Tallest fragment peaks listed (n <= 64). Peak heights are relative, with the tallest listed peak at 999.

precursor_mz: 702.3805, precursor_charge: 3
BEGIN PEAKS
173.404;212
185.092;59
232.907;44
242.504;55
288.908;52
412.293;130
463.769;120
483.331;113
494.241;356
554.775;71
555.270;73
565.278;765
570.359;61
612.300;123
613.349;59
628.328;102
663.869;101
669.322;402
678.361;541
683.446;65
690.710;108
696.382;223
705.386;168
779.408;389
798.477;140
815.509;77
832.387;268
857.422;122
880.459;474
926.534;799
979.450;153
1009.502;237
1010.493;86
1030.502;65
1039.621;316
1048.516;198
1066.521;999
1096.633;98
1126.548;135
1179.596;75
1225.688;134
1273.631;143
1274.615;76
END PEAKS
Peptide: KAVIASLDQIGETTLASTMR
ID confidence: firm
Formula: C89H157N25O31S | Monoisotopic mass: 2104.1198 Da | Precursor error: -0.1 ppm | Bond coverage: 13 of 19 | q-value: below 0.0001 | Protein match: Protease synthase and sporulation protein PAI 2 (paiB, A0A0D8FRE6) | Residues: 184-203 | Species: Ferrimicrobium acidiphilum | Order not fixed by the main ion series: K1-I4, S17-R20
What each peak is:
m/z 412.293: b4
m/z 463.769: b9(2+)
m/z 483.331: b5
m/z 494.241: y4
m/z 565.278: y5
m/z 570.359: b6
m/z 613.349: b12(2+)
m/z 663.869: b13(2+)
m/z 678.361: y6
m/z 683.446: b7
m/z 696.382: parent-H2O(3+)
m/z 705.386: b14-H2O(2+)
m/z 779.408: y7
m/z 798.477: b8
m/z 880.459: y8
m/z 926.534: b9
m/z 1009.502: y9
m/z 1039.621: b10
m/z 1048.516: y10-H2O
m/z 1066.521: y10
m/z 1096.633: b11
m/z 1179.596: y11
m/z 1225.688: b12

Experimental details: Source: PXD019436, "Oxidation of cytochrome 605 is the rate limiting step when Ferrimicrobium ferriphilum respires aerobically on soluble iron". Source species: Ferrimicrobium acidiphilum DSM 19497. The study asks which respiratory proteins let the acidophilic actinobacterium Ferrimicrobium acidiphilum oxidise extracellular ferrous iron, combining in situ absorbance kinetics on intact cells with genomic and proteomic analysis. For the proteome, a single cell pellet was digested and fractionated offline into 12 fractions, each analysed by LC-MS/MS. Sample conditions: strain: DSM 19497; material: cells. Proteins were proteolysed with trypsin. Instrument: Orbitrap Fusion, HCD.